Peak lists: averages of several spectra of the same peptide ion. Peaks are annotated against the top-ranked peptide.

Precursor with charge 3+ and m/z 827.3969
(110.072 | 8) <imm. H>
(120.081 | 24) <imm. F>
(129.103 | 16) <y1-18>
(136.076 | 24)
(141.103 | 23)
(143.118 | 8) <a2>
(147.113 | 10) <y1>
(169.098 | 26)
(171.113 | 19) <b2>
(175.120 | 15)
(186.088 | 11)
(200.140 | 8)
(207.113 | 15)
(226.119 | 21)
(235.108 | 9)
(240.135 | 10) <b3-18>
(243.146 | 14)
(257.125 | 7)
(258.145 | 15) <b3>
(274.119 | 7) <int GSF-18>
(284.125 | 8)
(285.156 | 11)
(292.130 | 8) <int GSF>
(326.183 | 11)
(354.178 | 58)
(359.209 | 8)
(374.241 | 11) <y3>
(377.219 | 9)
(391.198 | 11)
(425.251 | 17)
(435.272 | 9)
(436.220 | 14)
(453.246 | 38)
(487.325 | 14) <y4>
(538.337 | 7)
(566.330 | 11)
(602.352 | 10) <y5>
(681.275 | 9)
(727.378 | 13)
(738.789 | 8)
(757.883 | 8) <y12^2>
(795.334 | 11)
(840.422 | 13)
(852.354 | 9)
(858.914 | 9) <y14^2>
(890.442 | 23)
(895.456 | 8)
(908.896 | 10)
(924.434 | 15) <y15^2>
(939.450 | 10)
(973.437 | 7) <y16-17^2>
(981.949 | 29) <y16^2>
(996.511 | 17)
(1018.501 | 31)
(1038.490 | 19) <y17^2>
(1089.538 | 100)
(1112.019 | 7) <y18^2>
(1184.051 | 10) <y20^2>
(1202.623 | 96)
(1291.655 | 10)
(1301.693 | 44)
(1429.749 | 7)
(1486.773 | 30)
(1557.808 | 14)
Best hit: LGSFLDMSDEDRDFHIDINIK - 0.99
Monoisotopic mass: 2479.1689 Da; Matched intensity: 24%; Bond coverage: 12 of 20; Stretches of unproven order: S8-D9, E10-I16, N19-I20

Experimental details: Biological source: Escherichia coli. Frag. method: HCD.